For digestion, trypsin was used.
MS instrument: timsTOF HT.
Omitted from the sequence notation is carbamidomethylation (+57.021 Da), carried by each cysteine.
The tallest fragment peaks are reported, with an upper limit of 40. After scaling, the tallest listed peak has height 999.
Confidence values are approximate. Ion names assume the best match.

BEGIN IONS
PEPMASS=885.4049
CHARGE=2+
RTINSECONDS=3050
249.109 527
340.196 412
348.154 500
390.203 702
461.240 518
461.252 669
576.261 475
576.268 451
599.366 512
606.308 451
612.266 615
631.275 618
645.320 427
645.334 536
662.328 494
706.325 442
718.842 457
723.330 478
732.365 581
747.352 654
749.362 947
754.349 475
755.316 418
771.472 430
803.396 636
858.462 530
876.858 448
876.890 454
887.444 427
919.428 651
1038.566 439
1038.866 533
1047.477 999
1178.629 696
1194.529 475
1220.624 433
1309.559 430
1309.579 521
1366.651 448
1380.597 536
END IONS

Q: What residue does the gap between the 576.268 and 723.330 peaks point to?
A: For a gap of 147.062, the match is phenylalanine (F), with residue mass 147.068.

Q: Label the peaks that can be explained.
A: 645.334 y6, 732.365 y7, 803.396 y8, 1047.477 y10, 1194.529 y11, 1309.559 y12, 1380.597 y13, 747.352 y14++, 390.203 b3, 461.240 b4, 576.268 b5, 723.330 b6, 876.890 parent-NH3++

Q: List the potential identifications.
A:
1) FELADFEDASDAGNLR (confident, 99%)

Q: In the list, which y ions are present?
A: y6, y7, y8, y10, y11, y12, y13 and y14.

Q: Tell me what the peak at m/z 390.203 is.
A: The signal at m/z 390.203 is annotated b3: the first 3 residues (FEL), charge 1+.

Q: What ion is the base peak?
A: The ion y10 accounts for m/z 1047.477: the last 10 residues (EDASDAGNLR), charge 1+.